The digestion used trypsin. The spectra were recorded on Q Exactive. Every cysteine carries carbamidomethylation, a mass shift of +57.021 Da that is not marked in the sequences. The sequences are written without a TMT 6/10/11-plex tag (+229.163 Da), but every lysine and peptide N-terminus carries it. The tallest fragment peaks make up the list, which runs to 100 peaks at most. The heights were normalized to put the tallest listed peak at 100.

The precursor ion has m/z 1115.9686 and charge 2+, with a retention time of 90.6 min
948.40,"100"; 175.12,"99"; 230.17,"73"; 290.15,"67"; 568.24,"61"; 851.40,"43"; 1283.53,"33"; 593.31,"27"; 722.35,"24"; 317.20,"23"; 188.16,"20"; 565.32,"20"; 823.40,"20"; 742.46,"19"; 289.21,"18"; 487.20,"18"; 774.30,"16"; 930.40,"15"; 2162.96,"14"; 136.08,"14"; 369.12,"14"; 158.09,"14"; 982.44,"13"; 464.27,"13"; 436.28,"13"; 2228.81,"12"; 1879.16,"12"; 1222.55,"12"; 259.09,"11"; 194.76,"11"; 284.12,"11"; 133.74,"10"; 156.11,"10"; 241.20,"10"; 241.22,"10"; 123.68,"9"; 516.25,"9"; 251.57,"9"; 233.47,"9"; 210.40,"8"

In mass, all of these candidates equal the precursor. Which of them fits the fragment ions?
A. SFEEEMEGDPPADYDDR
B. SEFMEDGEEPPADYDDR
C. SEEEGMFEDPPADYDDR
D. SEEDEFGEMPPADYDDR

A = SFEEEMEGDPPADYDDR. Compare the matched b and y ions: 11 for A, 7 for B, 6 for C and 6 for D.

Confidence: confident
Explained peaks: 175.12 [y1 +R] | 290.15 [y2 +D] | 568.24 [y4 +YD] | 948.40 [y8] | 317.20 [b1 +S] | 464.27 [b2 +F] | 593.31 [b3 +E] | 722.35 [b4 +E] | 851.40 [b5 +E] | 982.44 [b6 +M] | 1283.53 [b9 +EGD] | 158.09 [y1-17] | 930.40 [y8-18] | 289.21 [a1] | 436.28 [a2] | 565.32 [a3] | 823.40 [a5] | 259.09 [internal EE] | 284.12 [internal PAD] | 136.08 [imm Y] | 230.17 [whole tag]